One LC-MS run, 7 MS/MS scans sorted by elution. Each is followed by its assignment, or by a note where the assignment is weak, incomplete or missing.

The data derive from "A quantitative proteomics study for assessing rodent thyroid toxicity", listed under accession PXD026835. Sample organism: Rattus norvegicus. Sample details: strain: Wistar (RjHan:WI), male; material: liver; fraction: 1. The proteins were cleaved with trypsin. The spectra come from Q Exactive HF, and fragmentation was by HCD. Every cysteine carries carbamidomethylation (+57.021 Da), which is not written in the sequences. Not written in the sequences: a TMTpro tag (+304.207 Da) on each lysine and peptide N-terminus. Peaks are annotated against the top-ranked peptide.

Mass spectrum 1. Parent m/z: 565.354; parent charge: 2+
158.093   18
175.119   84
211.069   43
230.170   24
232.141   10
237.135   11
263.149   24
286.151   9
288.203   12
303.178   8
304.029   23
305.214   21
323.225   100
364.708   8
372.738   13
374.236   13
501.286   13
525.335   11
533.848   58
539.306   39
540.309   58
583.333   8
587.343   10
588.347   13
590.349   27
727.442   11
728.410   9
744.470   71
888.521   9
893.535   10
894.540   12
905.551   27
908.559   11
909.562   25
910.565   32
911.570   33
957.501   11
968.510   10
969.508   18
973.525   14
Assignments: no ion series assigned
First choice: no reliable match

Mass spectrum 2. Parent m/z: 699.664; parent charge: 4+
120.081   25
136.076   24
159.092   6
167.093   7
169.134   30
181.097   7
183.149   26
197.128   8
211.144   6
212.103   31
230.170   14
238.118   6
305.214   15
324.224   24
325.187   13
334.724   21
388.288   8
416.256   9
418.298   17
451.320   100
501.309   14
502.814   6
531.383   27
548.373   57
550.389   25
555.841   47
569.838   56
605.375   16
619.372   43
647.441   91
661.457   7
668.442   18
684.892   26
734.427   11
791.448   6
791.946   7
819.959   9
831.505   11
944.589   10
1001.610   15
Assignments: no ion series assigned
First choice: unidentified

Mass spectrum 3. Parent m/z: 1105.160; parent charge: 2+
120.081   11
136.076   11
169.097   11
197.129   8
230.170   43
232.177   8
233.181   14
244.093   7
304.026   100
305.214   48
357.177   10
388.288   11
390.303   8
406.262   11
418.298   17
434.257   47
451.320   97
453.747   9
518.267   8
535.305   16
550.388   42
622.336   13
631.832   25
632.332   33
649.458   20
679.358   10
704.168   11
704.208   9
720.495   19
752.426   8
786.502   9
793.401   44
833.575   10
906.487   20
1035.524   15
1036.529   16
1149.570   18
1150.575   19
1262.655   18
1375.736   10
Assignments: no ion series assigned
First choice: unknown

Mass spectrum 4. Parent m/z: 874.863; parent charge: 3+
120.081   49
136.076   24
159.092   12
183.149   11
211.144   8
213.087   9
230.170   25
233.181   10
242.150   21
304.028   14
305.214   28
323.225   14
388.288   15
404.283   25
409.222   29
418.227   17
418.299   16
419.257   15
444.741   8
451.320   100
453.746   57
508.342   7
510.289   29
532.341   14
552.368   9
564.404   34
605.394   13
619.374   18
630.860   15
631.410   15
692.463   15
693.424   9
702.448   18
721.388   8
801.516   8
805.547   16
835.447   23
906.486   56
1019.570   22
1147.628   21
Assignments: no ion series assigned
First choice: not identified

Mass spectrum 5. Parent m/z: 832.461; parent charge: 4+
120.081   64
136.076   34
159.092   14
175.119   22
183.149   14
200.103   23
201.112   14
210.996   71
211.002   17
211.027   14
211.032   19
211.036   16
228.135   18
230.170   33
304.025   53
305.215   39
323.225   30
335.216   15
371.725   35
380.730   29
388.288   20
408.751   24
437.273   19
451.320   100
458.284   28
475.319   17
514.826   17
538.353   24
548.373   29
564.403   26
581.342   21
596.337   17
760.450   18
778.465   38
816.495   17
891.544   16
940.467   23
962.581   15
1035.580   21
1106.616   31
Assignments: y_1 +K (451.320), y_2 +S (538.353), b_2 +VA (475.319), b_5 +PPF (816.495), Imm-F (120.081), Imm-Y (136.076), Imm-W (159.092), whole tag (305.215)
First choice: VAPPFVLFYLIYTWGNQEFAQSK
Estimated probability: 0.60

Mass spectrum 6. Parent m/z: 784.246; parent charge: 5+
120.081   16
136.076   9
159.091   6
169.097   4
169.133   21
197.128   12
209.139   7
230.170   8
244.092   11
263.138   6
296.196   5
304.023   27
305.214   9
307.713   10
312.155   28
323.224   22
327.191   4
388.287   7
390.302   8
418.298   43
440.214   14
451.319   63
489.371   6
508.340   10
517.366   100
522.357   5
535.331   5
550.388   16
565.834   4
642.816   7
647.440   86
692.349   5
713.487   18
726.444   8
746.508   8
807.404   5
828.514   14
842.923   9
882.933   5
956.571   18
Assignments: no ion series assigned
First choice: no peptide assigned

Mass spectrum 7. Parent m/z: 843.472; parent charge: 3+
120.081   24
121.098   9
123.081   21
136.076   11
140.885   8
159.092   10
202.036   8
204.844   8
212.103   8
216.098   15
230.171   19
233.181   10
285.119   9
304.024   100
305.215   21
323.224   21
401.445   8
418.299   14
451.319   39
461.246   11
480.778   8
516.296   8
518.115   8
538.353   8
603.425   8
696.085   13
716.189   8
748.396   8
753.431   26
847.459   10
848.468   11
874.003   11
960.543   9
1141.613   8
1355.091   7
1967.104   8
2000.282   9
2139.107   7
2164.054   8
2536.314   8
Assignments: no ion series assigned
First choice: unidentified